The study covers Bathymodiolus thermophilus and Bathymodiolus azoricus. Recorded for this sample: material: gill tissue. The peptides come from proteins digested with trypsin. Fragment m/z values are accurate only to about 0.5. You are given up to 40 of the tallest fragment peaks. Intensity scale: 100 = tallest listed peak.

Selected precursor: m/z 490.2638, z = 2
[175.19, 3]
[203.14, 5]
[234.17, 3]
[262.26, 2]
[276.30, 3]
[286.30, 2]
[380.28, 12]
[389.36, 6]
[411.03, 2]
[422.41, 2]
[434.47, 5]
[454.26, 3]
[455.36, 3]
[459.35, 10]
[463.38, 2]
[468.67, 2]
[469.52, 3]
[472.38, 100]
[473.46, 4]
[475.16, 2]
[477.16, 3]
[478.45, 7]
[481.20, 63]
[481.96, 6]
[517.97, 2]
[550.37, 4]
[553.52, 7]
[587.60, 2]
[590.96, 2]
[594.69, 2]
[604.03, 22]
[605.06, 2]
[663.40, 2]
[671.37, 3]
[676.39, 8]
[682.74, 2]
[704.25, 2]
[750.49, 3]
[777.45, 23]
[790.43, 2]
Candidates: {"TTTWTLTR": "95%"}
Modifications: none
Elemental formula: C43H70N12O14
Theoretical neutral mass: 978.5134 Da
Precursor error: -0.4 ppm
Explained intensity: 61%
Bond coverage: 1 of 7
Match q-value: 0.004
Precursor neutral mass: 978.513 Da
Annotated peaks: b2+ 203.14, b3-H2O+ 286.30, y6-H2O++ 380.28, y4-H2O+ or b4-H2O+ 472.38, precursor-H2O++ 481.20, y6+ 777.45